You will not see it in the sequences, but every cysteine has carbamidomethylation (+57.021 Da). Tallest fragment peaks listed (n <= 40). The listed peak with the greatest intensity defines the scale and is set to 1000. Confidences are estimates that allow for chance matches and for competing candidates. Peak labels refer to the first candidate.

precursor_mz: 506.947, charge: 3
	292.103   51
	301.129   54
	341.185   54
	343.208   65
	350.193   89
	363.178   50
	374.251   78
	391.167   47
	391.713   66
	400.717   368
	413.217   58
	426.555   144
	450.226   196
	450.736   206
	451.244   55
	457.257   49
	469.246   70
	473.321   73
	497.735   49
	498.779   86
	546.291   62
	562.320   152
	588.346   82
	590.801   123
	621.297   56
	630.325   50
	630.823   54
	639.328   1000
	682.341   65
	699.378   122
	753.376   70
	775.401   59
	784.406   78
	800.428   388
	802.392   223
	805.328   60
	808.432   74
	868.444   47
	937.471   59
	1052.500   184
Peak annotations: 374.25 y3 +AKR | 473.32 y4 +V | 588.35 y5 +D | 808.43 y7 +GY | 937.47 y8 +E | 469.25 y8(2+) | 1052.50 y9 +D | 590.80 y10(2+) +K | 639.33 y11(2+) +P | 426.56 y11(3+) | 630.33 y11-H2O(2+) | 341.19 PKD internal | 630.82 y11-H2O(2+) iso1
Assignment: LKPKDEGYDVAKR (confidence 0.99)
Mods: none
Elemental formula: C67H111N19O21
Calculated mass: 1517.8202 Da
Explained intensity: 42%

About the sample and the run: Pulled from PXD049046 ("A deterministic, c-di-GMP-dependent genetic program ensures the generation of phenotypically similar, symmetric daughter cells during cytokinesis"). The biological material was derived from Myxococcus xanthus. Digest: trypsin. Note that the data were acquired on Orbitrap Exploris 480 with HCD fragmentation.